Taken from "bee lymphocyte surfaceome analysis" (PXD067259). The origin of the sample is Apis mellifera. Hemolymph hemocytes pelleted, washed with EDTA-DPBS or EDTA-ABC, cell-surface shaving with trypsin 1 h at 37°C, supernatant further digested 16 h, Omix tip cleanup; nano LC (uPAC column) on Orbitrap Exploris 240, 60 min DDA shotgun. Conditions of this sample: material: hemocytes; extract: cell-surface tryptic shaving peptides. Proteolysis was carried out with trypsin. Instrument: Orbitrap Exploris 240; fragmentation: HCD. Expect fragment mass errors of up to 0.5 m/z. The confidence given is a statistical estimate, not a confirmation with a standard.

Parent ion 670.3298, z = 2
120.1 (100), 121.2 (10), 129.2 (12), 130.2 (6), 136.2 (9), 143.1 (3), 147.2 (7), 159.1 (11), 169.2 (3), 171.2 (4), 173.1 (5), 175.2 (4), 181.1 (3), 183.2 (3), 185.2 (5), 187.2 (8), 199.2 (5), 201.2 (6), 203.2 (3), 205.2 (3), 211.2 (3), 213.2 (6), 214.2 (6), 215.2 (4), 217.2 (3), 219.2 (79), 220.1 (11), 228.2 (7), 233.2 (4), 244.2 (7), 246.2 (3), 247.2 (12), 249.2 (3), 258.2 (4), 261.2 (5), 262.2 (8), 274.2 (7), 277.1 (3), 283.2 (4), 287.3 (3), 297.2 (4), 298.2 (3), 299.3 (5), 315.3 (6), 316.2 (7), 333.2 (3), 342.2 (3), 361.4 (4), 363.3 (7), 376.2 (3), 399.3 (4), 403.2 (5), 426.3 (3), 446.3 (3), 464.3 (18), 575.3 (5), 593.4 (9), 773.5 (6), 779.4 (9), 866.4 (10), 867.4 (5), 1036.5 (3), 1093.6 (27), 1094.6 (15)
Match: FVGGLSWETTDK
Match probability: 99%
Other contenders: n/a
Elemental formula: C61H90N14O20; Precursor error: -0.4 ppm; Share of listed intensity explained: 45%; Cleavages seen: 10 of 11; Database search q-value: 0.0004; Protein match: RNA-binding protein squid isoform X1 (LOC408936, A0A7M7R4Y7); Protein positions: 57-68; Neutral mass: 1338.645 Da
Assigned peaks: y1-H2O (129.2); y1 (147.2); imm. W (159.1); a2 (219.2); y2-H2O (244.2); b2 (247.2); y2 (262.2); a4 (333.2); b4 (361.4); y3 (363.3); y4 (464.3); y5-H2O (575.3); y5 (593.4); y6 (779.4); y7 (866.4); y7 13C (867.4); y9 (1036.5); y10 (1093.6); y10 13C (1094.6)